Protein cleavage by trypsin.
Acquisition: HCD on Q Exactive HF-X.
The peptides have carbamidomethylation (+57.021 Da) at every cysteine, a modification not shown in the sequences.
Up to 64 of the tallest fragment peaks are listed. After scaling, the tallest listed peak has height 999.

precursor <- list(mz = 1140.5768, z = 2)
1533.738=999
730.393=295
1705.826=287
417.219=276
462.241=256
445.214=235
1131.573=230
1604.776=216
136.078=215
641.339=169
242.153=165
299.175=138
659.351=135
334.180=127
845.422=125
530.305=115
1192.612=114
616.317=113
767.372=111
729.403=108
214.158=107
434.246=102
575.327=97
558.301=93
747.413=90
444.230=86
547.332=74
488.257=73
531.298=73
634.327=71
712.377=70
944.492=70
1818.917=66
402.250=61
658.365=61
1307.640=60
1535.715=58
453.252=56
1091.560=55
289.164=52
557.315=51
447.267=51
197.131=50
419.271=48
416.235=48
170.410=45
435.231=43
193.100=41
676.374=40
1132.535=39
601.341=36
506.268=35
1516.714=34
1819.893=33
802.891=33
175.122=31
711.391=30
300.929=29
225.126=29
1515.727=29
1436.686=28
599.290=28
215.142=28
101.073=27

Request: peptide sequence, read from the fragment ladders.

Precursor m/z 1140.5768, charge 2+, neutral mass 2279.139 Da.

The y series is read from the C-terminus and starts from water plus a proton (19.018):
y1 175.122: +156.104 = R
y2 289.164: +114.042 = N
y3 402.250: +113.086 = L/I
y4 531.298: +129.048 = E
y5 659.351: +128.053 = Q
y6 730.393: +71.042 = A
y7 845.422: +115.029 = D
y8 944.492: +99.070 = V
y9 1091.560: +147.068 = F
y10 1192.612: +101.052 = T
y11 1307.640: +115.028 = D
y12 1436.686: +129.046 = E
y13 1533.738: +97.052 = P
y14 1604.776: +71.038 = A
y15 1705.826: +101.050 = T
y16 1818.917: +113.091 = L/I
Step from the last y ion to MH+: 461.23 = an unresolved gap

b series read N-terminus first; origin at a proton (1.007):
b2 242.153: +241.146 = a gap consistent with L/I + Q
b3 299.175: +57.022 = G
b4 462.241: +163.066 = Y
b5 575.327: +113.086 = L/I
b6 676.374: +101.047 = T
b7 747.413: +71.039 = A

Result: [gap 241.146]GYLTAPEDTFVDAQELNR, incomplete where a mass is shown. L stands for leucine or isoleucine, which have the same mass.

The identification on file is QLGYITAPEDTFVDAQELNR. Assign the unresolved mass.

QL weighs 241.143, for the gap of 241.146.
Its calculated mass is 2279.107 Da, and the precursor gives 2279.139.

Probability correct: 0.99
Annotation: 175.122 is y1; 289.164 is y2; 402.250 is y3; 531.298 is y4; 659.351 is y5; 730.393 is y6; 845.422 is y7; 944.492 is y8; 1091.560 is y9; 1192.612 is y10; 1307.640 is y11; 1436.686 is y12; 1533.738 is y13; 767.372 is y13^2; 1604.776 is y14; 802.891 is y14^2; 1705.826 is y15; 1818.917 is y16; 242.153 is b2; 299.175 is b3; 462.241 is b4; 575.327 is b5; 676.374 is b6; 747.413 is b7; 641.339 is y5-H2O; 712.377 is y6-H2O; 1515.727 is y13-H2O; 1516.714 is y13-NH3; 225.126 is b2-NH3; 444.230 is b4-H2O; 445.214 is b4-NH3; 557.315 is b5-H2O; 558.301 is b5-NH3; 658.365 is b6-H2O; 729.403 is b7-H2O; 101.073 is a1; 214.158 is a2; 434.246 is a4; 547.332 is a5; 1131.573 is precursor-H2O^2; 197.131 is internal-IT-H2O; 215.142 is internal-IT; 334.180 is internal-LGY; 435.231 is internal-GYIT; 447.267 is internal-LGYI; 136.078 is imm(Y)